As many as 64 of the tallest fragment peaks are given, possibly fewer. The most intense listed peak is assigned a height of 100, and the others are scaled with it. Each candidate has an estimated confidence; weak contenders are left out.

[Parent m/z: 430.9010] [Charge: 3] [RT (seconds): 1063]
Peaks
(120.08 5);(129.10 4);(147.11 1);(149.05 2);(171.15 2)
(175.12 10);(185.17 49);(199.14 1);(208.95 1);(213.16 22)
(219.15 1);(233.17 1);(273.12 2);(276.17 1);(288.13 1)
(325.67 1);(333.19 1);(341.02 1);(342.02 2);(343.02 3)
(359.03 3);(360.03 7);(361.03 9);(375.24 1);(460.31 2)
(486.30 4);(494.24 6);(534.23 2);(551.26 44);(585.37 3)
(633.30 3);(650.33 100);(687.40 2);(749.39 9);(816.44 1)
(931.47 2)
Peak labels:
| m/z | ion |
|---|---|
| 175.12 | y1 +R |
| 687.40 | y6 |
| 816.44 | y7 +E |
| 931.47 | y8 +D |
| 233.17 | a2 |
| 120.08 | immonium F |
Leading candidate: IFVDEGPVMKR
Confidence in the match: 0.85
Could also be: none of these - 0.15
Molecular formula: C58H95N15O16S
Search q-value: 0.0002
Protein match: Large ribosomal subunit protein uL22 (rplV, Q9KNY9)
Position in protein: 74-84
Measured neutral mass: 1289.681 Da
Further peaks fit a co-eluting peptide: LVVGGFDR [z=2] - b2 213.16, y4 494.24, y5 551.26, y6 650.33, y7 749.39

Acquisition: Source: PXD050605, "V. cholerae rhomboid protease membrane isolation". The specimen is from Vibrio cholerae O1 biovar El Tor str. N16961. Membrane fractions of Vibrio cholerae wild type, a glpG deletion mutant and an rssP insertion mutant were compared by label-free proteomics. The aim was to find proteins that need the rhomboid proteases GlpG or RssP for membrane localization. Cells lysed by French Press, membranes pelleted by ultracentrifugation, SDS-PAGE gel cut into 10 bands, in-gel trypsin digestion, nanoLC-MS/MS on Orbitrap Fusion Lumos, data-dependent acquisition. Conditions of this sample: strain: N16961; material: membrane fraction; fraction: gel band 10. The peptides result from digestion with trypsin. Note that the instrument was Orbitrap Fusion Lumos.